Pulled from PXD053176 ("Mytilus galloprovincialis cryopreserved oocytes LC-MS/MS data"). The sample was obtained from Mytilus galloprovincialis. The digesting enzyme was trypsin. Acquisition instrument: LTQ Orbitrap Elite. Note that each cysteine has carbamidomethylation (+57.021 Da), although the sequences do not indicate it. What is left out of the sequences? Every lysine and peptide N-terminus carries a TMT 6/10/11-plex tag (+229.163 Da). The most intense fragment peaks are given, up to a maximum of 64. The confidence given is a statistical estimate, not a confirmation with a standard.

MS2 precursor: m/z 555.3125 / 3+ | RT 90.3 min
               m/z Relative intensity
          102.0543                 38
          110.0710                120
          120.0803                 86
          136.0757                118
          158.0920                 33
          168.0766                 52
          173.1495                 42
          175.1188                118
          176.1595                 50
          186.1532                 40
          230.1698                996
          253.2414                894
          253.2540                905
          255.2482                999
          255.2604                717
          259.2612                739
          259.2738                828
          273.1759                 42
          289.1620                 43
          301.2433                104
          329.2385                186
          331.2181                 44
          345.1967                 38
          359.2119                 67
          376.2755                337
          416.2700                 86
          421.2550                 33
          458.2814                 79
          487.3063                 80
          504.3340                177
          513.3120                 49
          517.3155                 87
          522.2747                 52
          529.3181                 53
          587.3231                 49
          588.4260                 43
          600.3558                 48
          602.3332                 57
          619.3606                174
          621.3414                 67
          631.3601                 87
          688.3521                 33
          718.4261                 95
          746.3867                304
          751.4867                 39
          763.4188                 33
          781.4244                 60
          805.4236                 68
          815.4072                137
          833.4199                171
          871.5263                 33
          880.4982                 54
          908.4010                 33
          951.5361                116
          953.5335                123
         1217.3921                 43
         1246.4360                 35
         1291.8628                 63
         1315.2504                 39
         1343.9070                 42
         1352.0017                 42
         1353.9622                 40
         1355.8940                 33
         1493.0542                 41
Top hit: VSTNDSLVDQK (confidence 0.99)
Modifications: only the fixed ones | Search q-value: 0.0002 | Order not fixed by the main ion series: none
Peak assignments:
  376.2755 y1
  504.3340 y2
  619.3606 y3
  718.4261 y4
  329.2385 b1
  416.2700 b2
  517.3155 b3
  631.3601 b4
  746.3867 b5
  833.4199 b6
  487.3063 y2-NH3
  602.3332 y3-NH3
  815.4072 b6-H2O
  301.2433 a1
  805.4236 a6
  230.1698 cleaved tag